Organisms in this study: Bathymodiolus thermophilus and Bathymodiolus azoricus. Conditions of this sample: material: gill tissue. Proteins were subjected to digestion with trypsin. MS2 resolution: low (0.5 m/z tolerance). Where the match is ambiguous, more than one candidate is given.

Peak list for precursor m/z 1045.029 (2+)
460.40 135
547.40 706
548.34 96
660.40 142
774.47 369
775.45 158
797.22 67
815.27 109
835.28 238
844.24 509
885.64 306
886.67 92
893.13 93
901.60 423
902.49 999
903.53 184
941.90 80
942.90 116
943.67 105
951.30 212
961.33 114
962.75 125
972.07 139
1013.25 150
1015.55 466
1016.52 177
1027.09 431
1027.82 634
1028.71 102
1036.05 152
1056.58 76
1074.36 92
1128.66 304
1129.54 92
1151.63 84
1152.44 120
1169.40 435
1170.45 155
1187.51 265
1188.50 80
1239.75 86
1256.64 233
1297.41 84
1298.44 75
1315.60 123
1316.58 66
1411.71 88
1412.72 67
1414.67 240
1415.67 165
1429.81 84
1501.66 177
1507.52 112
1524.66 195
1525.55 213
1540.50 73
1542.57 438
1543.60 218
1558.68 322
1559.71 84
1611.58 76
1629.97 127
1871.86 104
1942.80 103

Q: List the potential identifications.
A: TSVDQGSGTQLIQNISGGQAK [99%]

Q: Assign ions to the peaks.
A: {"460.40": "y5", "547.40": "y6", "548.34": "y6 isotope", "660.40": "y7", "774.47": "y8", "775.45": "y8 isotope", "815.27": "b9-H2O", "844.24": "y17++", "901.60": "y18++", "902.49": "y9", "903.53": "y9 isotope", "951.30": "y19++", "961.33": "b10", "1015.55": "y10", "1016.52": "y10 isotope", "1036.05": "parent-H2O++", "1056.58": "b11-H2O", "1074.36": "b11", "1128.66": "y11", "1129.54": "y11 isotope", "1169.40": "b12-H2O", "1170.45": "b12-H2O isotope", "1187.51": "b12", "1188.50": "b12 isotope", "1256.64": "y12", "1315.60": "b13", "1316.58": "b13 isotope", "1411.71": "b14-H2O", "1414.67": "y14", "1415.67": "y14 isotope", "1429.81": "b14", "1501.66": "y15", "1524.66": "b15-H2O", "1542.57": "b15", "1543.60": "b15 isotope", "1558.68": "y16", "1559.71": "y16 isotope", "1611.58": "b16-H2O", "1629.97": "b16", "1871.86": "b19", "1942.80": "b20"}

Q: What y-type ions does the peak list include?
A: y5, y6, y7, y8, y9, y10, y11, y12, y14, y15, y16, y17, y18 and y19.